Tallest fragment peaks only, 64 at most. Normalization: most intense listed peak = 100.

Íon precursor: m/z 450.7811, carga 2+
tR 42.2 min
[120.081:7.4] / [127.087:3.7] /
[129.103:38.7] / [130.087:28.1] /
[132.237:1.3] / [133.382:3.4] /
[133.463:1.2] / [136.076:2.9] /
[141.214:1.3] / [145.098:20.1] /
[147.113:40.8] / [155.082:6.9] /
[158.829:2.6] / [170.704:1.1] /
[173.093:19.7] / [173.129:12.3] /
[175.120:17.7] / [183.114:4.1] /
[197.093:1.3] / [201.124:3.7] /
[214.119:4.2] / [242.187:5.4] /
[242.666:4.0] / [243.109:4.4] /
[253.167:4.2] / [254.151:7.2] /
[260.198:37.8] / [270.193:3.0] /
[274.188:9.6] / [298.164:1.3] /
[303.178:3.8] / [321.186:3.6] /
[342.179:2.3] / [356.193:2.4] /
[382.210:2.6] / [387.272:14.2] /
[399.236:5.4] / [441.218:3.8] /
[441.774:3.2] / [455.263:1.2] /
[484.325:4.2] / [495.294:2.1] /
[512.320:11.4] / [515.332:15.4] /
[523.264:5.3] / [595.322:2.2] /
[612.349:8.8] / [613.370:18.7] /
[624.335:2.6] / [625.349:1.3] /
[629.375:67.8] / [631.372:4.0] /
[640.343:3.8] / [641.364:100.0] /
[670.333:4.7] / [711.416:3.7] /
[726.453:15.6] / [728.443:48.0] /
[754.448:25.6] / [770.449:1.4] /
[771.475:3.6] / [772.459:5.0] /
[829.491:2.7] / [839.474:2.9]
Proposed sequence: LREIELK (low, 50%) or IREIELK (low, 50%)
I/L variants: identical fragment masses.
Measured neutral mass: 899.548 Da
Peak identities for the leading candidate: 147.113 -> y1, 260.198 -> y2, 631.372 -> y5, 270.193 -> b2, 399.236 -> b3, 512.320 -> b4, 641.364 -> b5, 321.186 -> b5^2, 754.448 -> b6, 129.103 -> y1-H2O, 130.087 -> y1-NH3, 242.187 -> y2-H2O, 770.449 -> y6-NH3, 253.167 -> b2-NH3, 382.210 -> b3-NH3, 495.294 -> b4-NH3, 624.335 -> b5-NH3, 484.325 -> a4, 613.370 -> a5, 726.453 -> a6, 441.774 -> p-H2O^2

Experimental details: The sample is from Homo sapiens. Sample conditions: strain: A375 melanoma cell line; material: cells; extract: streptavidin enrichment of biotinylated proteins. The sample was digested using trypsin. Mass spectrometer: Q Exactive. Fragmentation method: HCD.